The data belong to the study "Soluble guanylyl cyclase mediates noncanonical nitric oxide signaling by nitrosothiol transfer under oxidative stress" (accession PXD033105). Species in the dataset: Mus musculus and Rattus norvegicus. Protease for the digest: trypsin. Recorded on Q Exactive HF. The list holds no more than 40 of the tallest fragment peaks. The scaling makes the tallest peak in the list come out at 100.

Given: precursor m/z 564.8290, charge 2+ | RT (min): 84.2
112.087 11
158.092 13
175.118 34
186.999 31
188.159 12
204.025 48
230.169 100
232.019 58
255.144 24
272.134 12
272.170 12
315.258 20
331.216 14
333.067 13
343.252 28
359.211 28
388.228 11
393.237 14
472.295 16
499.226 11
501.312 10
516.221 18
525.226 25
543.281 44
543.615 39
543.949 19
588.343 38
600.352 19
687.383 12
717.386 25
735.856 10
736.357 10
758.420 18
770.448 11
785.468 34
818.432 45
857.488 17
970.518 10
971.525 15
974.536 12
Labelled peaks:
* 112.087 = immonium R-17
* 158.092 = y1-17
* 175.118 = y1
* 230.169 = cleaved tag
* 255.144 = y2-17
* 272.170 = y2
* 331.216 = a1
* 359.211 = b1
* 472.295 = b2
* 600.352 = b3
* 687.383 = b4
* 758.420 = b5
* 770.448 = y7
* 857.488 = b6
Top hit: [TMT6plex]-ELQSAVPR (near certain)
Elemental formula: C46[13C]4H86N13[15N]O15
Monoisotopic mass: 1127.6502 Da
Mass error: -5.9 ppm
Matched intensity: 35%
Backbone bonds with an ion: 7 of 7
Observed mass: 1127.643 Da